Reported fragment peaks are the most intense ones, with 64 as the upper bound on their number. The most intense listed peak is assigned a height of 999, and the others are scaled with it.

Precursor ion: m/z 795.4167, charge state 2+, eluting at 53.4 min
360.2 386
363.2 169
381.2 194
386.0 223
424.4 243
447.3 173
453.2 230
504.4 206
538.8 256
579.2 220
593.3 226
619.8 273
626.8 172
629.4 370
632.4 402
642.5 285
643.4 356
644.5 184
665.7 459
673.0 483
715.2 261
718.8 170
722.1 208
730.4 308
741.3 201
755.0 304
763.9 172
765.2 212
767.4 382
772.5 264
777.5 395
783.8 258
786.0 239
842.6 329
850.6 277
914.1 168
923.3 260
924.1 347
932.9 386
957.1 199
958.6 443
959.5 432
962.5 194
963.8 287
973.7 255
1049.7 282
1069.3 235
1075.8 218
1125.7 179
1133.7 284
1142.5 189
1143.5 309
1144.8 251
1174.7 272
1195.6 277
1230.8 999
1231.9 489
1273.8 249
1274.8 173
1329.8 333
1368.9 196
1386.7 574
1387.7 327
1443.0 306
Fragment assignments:
mz,ion
643.4,y(7)
772.5,y(8)
958.6,y(10)
1143.5,y(12)
1230.8,y(13)
1329.8,y(14)
665.7,y(14) 2+
1443.0,y(15)
722.1,y(15) 2+
360.2,b(3)
447.3,b(4)
632.4,b(6)
1174.7,b(12)
1273.8,b(13)
1386.7,b(14)
1125.7,y(12)-H2O
1368.9,b(14)-H2O
644.5,y(7) isotope
1231.9,y(13) isotope
1274.8,b(13) isotope
1387.7,b(14) isotope
Top hit: M(ox)IVSNAGEEGAVVIGK
ID confidence: 99%
Mods: oxidation on M1 | Formula: C67H116N18O24S | Monoisotopic mass: 1588.8131 Da | Precursor mass error: +3.6 ppm | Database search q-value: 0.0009

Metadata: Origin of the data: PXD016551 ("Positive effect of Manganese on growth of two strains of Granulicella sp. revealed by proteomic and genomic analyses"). Source species: Granulicella sp. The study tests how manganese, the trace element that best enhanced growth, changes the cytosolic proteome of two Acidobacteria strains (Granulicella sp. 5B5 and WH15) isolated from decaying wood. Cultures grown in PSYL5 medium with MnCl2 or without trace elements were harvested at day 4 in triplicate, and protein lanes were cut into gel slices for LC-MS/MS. Sample conditions: strain: WH15; genome: CP042596; material: cells (cytosolic protein extract); time: day 4 of growth; medium: PSYL5 medium. Protease for the digest: trypsin. Tandem mass spectra were obtained on LTQ Orbitrap Velos by means of CID fragmentation. Fragments were measured at unit resolution, so match them within 0.5 m/z.